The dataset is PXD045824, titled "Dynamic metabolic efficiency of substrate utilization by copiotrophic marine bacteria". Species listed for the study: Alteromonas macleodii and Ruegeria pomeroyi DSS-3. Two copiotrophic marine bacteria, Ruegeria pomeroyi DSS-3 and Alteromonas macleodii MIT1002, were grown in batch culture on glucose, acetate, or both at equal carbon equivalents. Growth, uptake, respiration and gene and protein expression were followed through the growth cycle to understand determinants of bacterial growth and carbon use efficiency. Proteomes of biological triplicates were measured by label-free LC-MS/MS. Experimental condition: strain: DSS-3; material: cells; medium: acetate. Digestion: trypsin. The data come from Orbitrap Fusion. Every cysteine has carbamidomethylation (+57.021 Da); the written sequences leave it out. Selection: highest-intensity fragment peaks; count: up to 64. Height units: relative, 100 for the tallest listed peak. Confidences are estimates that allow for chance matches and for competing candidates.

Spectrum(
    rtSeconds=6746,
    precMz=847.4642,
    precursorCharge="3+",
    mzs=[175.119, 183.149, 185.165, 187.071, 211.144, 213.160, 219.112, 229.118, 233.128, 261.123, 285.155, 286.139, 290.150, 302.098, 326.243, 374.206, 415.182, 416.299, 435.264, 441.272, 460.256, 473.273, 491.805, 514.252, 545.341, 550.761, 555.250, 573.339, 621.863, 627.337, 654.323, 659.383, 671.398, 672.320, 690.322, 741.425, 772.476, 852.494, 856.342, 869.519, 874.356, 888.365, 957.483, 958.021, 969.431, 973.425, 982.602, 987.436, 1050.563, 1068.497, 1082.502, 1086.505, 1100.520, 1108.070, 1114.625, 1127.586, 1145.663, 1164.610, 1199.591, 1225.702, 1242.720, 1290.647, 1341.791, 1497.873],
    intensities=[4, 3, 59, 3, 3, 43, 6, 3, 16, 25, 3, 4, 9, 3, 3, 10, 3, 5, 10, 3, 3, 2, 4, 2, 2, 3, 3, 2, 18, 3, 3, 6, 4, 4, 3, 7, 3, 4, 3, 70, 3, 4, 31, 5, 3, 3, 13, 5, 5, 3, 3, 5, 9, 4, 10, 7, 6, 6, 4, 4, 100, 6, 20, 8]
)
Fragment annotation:
- y3 +LRK, 416.299
- y4 +E, 545.341
- y5 +N, 659.383
- y6 +L, 772.476
- y7 +P, 869.519
- y7 2+, 435.264
- y8 +L, 982.602
- y8 2+, 491.805
- y9 +Y, 1145.663
- y9 2+, 573.339
- y10 +P, 1242.720
- y10 2+, 621.863
- y11 +V, 1341.791
- y11 2+, 671.398
- y13 +GV, 1497.873
- y20 2+, 1050.563
- y21 2+ +D, 1108.070
- y22 2+ +L, 1164.610
- b2 +VI, 213.160
- b3 +L, 326.243
- b4 +D, 441.272
- b6 +GE, 627.337
- b12, 1100.520
- b13 +V, 1199.591
- y7-NH3, 852.494
- y10-NH3, 1225.702
- b12-H2O, 1082.502
- a2, 185.165
- internal LP-CO, 183.149
- internal GE, 187.071
- internal LP, 211.144
- internal LD, 229.118
- internal PY-CO, 233.128
- internal PY, 261.123
- internal QGV, 285.155
- internal LDG, 286.139
- internal DGE, 302.098
- internal PYL, 374.206
- internal LDGE, 415.182
- internal VPYL, 473.273
Shortlist: {"VILDGEGSGSQGVVPYLPLNELRK": "90%", "VILDSDGAGSQGVVPYLPLNELRK": "10%"}
The fragments do not clearly separate these candidates.
Modifications: none | Matched intensity: 79% | Backbone bonds with an ion: 15 of 23 | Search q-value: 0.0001
Apparently also in the isolation window: FAALYGLPAVSPMAER (2+), giving y1 175.119, b2 219.112, b3 290.150, y6 690.322, y9 957.483, y11 1127.586, y12 1290.647